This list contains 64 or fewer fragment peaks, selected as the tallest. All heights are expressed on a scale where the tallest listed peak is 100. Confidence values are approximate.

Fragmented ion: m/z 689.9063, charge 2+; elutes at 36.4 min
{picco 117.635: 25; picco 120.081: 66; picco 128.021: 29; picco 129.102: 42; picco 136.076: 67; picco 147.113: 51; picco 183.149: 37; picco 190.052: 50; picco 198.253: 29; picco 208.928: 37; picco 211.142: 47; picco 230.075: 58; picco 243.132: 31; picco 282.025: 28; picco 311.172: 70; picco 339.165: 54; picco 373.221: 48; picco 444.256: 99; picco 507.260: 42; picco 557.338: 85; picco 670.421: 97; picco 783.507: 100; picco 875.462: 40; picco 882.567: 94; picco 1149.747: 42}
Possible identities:
#1 NDGPIVLILAPTR [0.99]
Monoisotopic mass: 1377.7980 Da
Precursor mass error: +0.0 ppm
Intensity explained: 52%
Backbone bonds with an ion: 7 of 12
Protein: RNA helicase (H312_01872, A0A059F0M0)
Position in protein: 168-180
Species: Anncaliia algerae
Neutral mass: 1377.798 Da
Matched peaks:
{picco 117.635: 25 [?]; picco 120.081: 66 [?]; picco 128.021: 29 [?]; picco 129.102: 42 [?]; picco 136.076: 67 [?]; picco 147.113: 51 [?]; picco 183.149: 37 [int. PI-CO]; picco 190.052: 50 [?]; picco 198.253: 29 [?]; picco 208.928: 37 [?]; picco 211.142: 47 [int. PI]; picco 230.075: 58 [b2+]; picco 243.132: 31 [?]; picco 282.025: 28 [?]; picco 311.172: 70 [?]; picco 339.165: 54 [?]; picco 373.221: 48 [y3+]; picco 444.256: 99 [y4+]; picco 507.260: 42 [?]; picco 557.338: 85 [y5+]; picco 670.421: 97 [y6+]; picco 783.507: 100 [y7+]; picco 875.462: 40 [?]; picco 882.567: 94 [y8+]; picco 1149.747: 42 [y11+]}

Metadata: In terms of species, the sample is from Anncaliia algerae. Experimental condition: material: purified polar tubes from germinated spores; extract: sequential extract: 2.5% SDS, then 2.5% SDS with 100 mM DTT. Proteolytic enzyme: trypsin. MS2 spectra: HCD, acquired on Q Exactive HF.